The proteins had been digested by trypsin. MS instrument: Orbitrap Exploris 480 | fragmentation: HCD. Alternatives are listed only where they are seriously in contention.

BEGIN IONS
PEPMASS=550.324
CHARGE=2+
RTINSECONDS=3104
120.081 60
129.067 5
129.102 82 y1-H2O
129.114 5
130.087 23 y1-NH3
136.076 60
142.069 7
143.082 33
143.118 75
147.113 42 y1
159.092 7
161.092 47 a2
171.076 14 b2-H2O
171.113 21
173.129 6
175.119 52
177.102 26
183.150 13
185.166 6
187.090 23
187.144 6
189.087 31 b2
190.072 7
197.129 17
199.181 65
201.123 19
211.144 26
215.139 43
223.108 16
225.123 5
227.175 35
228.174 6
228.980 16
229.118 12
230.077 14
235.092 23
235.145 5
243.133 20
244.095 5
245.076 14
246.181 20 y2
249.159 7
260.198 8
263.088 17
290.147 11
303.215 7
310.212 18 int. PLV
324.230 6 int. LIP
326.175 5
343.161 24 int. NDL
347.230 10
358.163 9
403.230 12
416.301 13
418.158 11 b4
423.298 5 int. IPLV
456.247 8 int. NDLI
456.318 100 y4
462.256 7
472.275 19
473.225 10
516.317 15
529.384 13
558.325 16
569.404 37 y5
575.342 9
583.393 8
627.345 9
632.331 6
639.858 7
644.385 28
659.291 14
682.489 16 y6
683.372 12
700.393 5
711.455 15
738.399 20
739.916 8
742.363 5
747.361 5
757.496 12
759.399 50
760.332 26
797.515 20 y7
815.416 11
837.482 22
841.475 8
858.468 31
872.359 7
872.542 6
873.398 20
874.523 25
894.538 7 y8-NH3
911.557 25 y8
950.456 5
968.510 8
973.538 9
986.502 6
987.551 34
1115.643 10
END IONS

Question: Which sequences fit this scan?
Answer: STNDLIPLVK
Est. probability: 0.99